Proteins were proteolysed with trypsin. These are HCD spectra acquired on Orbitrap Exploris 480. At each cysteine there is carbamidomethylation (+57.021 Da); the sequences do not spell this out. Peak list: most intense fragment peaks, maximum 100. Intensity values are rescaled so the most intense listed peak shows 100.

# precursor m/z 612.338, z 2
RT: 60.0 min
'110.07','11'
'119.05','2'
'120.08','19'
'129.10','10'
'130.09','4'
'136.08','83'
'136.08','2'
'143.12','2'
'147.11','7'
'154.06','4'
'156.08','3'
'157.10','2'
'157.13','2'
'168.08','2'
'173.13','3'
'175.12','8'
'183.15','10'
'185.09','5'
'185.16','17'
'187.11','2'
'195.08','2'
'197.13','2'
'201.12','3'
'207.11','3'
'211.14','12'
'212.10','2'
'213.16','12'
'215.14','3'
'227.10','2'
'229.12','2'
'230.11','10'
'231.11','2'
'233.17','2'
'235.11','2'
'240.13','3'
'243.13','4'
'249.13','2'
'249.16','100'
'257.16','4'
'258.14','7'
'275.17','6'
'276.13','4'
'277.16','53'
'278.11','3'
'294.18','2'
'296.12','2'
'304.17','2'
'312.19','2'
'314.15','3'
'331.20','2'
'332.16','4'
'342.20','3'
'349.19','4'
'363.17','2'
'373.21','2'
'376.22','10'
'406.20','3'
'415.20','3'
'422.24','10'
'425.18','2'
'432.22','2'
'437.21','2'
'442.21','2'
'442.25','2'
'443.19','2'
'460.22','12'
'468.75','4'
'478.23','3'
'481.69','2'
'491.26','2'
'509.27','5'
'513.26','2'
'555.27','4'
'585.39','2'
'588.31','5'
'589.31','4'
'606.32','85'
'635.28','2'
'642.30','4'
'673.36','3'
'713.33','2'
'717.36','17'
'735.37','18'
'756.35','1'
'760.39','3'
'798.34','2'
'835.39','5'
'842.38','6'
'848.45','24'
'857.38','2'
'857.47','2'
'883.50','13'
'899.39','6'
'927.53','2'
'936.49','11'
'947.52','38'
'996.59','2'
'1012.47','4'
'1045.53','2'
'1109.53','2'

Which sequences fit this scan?
1. YIVLEPSFQK: 0.99

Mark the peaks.
120.08 [imm. F] | 129.10 [y1-H2O] | 130.09 [y1-NH3] | 136.08 [imm. Y] | 147.11 [y1] | 157.10 [internal-PS-CO] | 185.09 [internal-PS] | 185.16 [internal-IV-CO] | 207.11 [internal-SF-CO] | 213.16 [internal-IV] | 215.14 [internal-LE-CO] | 227.10 [internal-EP] | 235.11 [internal-SF] | 243.13 [internal-LE] | 249.16 [a2] | 257.16 [y2-H2O] | 258.14 [y2-NH3] | 275.17 [y2] | 276.13 [internal-FQ] | 277.16 [b2] | 314.15 [internal-PSF-H2O] | 332.16 [internal-PSF] | 342.20 [internal-VLE] | 363.17 [internal-SFQ] | 376.22 [b3] | 422.24 [y3] | 460.22 [internal-PSFQ] | 491.26 [y4-H2O] | 509.27 [y4] | 588.31 [y5-H2O] | 606.32 [y5] | 717.36 [y6-H2O] | 735.37 [y6] | 848.45 [y7] | 947.52 [y8]

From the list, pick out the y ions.
y1, y2, y3, y4, y5, y6, y7 and y8.

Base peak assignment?
At m/z 249.16 the ion is a2, which denotes the first 2 residues (YI), charge 1+, minus CO.